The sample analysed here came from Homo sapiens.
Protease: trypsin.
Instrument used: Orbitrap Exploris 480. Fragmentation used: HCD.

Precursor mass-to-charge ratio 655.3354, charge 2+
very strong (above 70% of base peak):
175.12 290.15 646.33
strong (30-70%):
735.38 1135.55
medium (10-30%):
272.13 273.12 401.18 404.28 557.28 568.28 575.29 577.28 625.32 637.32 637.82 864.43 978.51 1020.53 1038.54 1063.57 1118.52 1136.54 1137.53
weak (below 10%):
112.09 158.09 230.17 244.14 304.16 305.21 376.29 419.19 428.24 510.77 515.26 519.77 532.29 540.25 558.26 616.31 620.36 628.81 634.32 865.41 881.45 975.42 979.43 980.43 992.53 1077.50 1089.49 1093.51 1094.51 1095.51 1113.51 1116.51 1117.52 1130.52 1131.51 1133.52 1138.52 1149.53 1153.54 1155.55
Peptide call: [TMTpro]-VSEDERDR
Reliability: 0.98
Modified residues: a TMTpro tag on the N-terminus
Elemental formula: C46[13C]7H89N15[15N]2O21
Calculated monoisotopic mass: 1308.6594 Da
Precursor error: -2.4 ppm
Matched intensity: 63%
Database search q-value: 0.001
Source protein: Isoform 6 of Tropomyosin alpha-1 chain (TPM1, P09493-6)
Organism: Homo sapiens
Neutral mass: 1308.656 Da
Fragment annotation:
ion	m/z
y1	175.12
y2	290.15
y4	575.29
b1	404.28
b3	620.36
b4	735.38
b5	864.43
b6	1020.53
b6++	510.77
b7	1135.55
b7++	568.28
y1-NH3	158.09
y2-H2O	272.13
y2-NH3	273.12
y3-H2O	428.24
y4-H2O	557.28
y4-NH3	558.26
y6-H2O++	401.18
b7-NH3	1118.52
a1	376.29
a6	992.53
parent-H2O++	646.33
immonium R-NH3	112.09
whole tag	305.21